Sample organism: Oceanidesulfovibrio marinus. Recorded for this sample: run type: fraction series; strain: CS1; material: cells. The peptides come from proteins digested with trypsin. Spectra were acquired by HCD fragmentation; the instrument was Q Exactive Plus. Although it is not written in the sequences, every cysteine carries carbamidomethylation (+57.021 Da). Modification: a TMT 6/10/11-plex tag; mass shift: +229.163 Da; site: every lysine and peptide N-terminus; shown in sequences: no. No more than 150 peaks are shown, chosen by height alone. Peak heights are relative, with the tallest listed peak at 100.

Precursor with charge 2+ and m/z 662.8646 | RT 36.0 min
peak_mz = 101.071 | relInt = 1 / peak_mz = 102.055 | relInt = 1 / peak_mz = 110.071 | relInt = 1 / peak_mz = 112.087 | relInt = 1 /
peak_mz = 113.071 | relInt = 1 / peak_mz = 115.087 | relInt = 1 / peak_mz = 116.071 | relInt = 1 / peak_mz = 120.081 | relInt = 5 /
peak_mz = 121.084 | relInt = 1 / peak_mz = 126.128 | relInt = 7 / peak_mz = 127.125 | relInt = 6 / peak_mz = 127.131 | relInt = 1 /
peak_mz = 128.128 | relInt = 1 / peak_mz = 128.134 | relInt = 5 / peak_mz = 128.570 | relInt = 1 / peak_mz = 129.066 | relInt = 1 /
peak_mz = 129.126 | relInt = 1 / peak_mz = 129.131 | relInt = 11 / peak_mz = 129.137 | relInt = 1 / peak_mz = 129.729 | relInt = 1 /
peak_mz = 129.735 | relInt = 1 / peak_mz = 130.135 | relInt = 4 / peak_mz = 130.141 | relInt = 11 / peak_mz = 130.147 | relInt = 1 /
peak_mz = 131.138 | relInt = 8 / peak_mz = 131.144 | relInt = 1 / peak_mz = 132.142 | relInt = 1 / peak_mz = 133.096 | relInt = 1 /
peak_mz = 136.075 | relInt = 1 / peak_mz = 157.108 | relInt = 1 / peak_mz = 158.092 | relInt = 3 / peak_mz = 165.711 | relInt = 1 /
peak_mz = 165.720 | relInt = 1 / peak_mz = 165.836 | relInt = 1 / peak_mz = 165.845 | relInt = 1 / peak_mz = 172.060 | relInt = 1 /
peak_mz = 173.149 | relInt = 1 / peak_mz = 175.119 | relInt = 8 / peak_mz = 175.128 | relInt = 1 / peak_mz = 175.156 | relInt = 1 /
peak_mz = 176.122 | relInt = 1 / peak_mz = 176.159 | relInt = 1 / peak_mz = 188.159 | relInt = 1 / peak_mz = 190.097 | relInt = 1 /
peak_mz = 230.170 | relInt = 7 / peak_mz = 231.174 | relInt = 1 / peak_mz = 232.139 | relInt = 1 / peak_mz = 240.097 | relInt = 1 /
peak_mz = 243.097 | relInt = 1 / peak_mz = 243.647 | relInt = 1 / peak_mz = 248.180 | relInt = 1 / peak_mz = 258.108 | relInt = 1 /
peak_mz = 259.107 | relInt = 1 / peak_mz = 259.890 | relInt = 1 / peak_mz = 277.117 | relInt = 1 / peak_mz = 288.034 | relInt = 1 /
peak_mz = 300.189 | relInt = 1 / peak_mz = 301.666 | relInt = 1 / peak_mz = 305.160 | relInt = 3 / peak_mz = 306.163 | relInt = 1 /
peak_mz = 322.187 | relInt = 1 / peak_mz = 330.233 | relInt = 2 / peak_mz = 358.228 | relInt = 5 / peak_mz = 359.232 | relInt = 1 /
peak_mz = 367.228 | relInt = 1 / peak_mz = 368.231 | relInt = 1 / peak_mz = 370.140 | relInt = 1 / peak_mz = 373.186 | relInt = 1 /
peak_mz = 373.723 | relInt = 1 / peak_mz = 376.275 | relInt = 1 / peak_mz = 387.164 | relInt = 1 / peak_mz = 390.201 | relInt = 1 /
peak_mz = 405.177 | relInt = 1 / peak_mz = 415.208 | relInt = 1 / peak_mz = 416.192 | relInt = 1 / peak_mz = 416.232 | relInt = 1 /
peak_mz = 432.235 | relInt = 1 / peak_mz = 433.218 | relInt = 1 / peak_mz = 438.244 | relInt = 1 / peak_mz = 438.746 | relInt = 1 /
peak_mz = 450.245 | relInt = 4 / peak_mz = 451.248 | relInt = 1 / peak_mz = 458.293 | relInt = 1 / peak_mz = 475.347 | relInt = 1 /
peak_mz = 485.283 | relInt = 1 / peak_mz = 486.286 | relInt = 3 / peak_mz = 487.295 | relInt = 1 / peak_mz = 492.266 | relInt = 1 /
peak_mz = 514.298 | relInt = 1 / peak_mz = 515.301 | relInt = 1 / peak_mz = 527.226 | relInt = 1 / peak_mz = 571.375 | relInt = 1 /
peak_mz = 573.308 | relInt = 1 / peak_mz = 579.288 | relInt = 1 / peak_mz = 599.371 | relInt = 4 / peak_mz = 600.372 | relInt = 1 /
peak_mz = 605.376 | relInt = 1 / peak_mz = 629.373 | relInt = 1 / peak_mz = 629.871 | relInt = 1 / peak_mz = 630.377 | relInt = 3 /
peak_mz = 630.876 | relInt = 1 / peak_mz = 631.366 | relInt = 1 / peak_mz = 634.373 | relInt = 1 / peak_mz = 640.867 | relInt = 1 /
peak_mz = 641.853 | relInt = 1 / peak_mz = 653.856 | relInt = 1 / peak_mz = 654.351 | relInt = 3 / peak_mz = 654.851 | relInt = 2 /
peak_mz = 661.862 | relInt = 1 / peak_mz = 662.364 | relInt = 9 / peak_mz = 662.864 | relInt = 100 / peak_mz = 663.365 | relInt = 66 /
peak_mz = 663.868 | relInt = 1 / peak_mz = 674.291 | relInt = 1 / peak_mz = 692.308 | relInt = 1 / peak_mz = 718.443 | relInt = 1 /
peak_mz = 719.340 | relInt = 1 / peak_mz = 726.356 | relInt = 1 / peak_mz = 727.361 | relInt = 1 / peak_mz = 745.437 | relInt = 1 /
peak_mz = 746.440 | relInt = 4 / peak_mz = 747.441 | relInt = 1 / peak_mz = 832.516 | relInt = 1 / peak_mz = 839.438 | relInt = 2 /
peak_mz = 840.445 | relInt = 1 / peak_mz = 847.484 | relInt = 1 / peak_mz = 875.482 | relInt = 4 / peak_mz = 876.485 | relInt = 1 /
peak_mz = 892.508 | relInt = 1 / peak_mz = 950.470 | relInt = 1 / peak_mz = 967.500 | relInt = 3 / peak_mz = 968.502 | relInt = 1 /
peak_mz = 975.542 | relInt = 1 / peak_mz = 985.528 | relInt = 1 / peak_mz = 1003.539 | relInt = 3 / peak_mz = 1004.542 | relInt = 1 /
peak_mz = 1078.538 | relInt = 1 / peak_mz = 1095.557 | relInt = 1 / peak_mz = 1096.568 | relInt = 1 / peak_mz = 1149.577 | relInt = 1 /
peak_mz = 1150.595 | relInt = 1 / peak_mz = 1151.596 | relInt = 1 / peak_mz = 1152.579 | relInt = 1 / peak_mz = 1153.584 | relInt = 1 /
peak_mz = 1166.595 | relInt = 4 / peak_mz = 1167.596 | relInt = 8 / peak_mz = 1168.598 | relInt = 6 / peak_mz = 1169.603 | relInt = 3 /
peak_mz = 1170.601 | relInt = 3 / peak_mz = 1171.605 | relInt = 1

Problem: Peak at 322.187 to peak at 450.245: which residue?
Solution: Gap of 128.058 observed, consistent with residue mass 128.059 for glutamine (Q).

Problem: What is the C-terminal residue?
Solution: Arginine [R].

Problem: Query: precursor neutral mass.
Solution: Evaluating 2 × (m/z − 1.00728) gives 1323.715 Da.

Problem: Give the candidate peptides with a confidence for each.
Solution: QQLFEQFR [0.99]

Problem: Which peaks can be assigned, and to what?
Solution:
| m/z | ion |
|---|---|
| 101.071 | Imm-Q |
| 102.055 | Imm-E |
| 112.087 | Imm-R-NH3 |
| 120.081 | Imm-F |
| 121.084 | Imm-F iso1 |
| 126.128 | reporter |
| 127.125 | reporter |
| 127.131 | reporter |
| 128.128 | reporter |
| 128.134 | reporter |
| 129.126 | reporter |
| 129.131 | reporter |
| 129.137 | reporter |
| 130.135 | reporter |
| 130.141 | reporter |
| 130.147 | reporter |
| 131.138 | reporter |
| 131.144 | reporter |
| 132.142 | reporter iso1 |
| 157.108 | y1-H2O |
| 158.092 | y1-NH3 |
| 175.119 | y1 |
| 176.122 | y1 iso1 |
| 230.170 | intact tag |
| 231.174 | intact tag iso1 |
| 240.097 | int EQ-H2O |
| 258.108 | int EQ |
| 259.107 | int FE-H2O |
| 277.117 | int FE |
| 305.160 | y2-NH3 |
| 306.163 | y2-NH3 iso1 |
| 322.187 | y2 |
| 330.233 | a1 |
| 358.228 | b1 |
| 359.232 | b1 iso1 |
| 387.164 | int FEQ-H2O |
| 390.201 | int LFE |
| 405.177 | int FEQ |
| 432.235 | y3-H2O |
| 433.218 | y3-NH3 |
| 450.245 | y3 |
| 451.248 | y3 iso1 |
| 458.293 | a2 |
| 486.286 | b2 |
| 487.295 | b2 iso1 |
| 571.375 | a3 |
| 579.288 | y4 |
| 599.371 | b3 |
| 600.372 | b3 iso1 |
| 653.856 | precursor-H2O^2+ |
| 654.351 | precursor-NH3^2+ |
| 654.851 | precursor-NH3^2+ iso1 |
| 662.864 | precursor^2+ |
| 663.365 | precursor^2+ iso1 |
| 663.868 | precursor^2+ iso2 |
| 718.443 | a4 |
| 726.356 | y5 |
| 727.361 | y5 iso1 |
| 746.440 | b4 |
| 747.441 | b4 iso1 |
| 839.438 | y6 |
| 840.445 | y6 iso1 |
| 847.484 | a5 |
| 875.482 | b5 |
| 876.485 | b5 iso1 |
| 950.470 | y7-NH3 |
| 967.500 | y7 |
| 968.502 | y7 iso1 |
| 975.542 | a6 |
| 985.528 | b6-H2O |
| 1003.539 | b6 |
| 1004.542 | b6 iso1 |